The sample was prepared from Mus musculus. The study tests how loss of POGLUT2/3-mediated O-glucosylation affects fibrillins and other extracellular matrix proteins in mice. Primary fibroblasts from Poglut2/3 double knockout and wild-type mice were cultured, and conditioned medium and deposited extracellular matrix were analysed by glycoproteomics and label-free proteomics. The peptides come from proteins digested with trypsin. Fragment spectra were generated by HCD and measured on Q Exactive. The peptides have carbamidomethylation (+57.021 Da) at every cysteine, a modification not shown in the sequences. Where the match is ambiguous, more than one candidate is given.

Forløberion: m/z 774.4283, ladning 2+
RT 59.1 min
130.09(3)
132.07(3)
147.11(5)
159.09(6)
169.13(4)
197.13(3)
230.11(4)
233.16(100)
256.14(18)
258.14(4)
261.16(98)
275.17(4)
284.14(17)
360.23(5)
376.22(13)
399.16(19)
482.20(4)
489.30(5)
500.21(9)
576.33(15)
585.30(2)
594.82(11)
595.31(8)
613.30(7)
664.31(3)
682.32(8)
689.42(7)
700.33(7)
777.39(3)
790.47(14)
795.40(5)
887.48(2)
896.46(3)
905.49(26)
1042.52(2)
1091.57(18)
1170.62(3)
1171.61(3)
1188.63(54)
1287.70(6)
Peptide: FIVPWDTLSITQK (prob. 0.99)
Mass error: +1.6 ppm
Explained intensity: 93%
Backbone bonds with an ion: 11 of 12
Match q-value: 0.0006
Source protein: Metalloproteinase inhibitor 2 (Timp2, P25785)
Species: Mus musculus
Cleavage: one end was not made by the enzyme
Stretches of unproven order: F1-I2
Annotation:
130.09 y1-NH3
147.11 y1
159.09 Imm-W
169.13 int VP-CO
197.13 int VP
230.11 int TQ
233.16 a2
256.14 int PW-CO
258.14 y2-NH3
261.16 b2
275.17 y2
284.14 int PW
360.23 b3
376.22 y3
399.16 int PWD
489.30 y4
500.21 int PWDT
576.33 y5
594.82 y10++
613.30 int PWDTL
689.42 y6
700.33 int PWDTLS
790.47 y7
887.48 y8-H2O
905.49 y8
1091.57 y9
1170.62 y10-H2O
1171.61 y10-NH3
1188.63 y10
1287.70 y11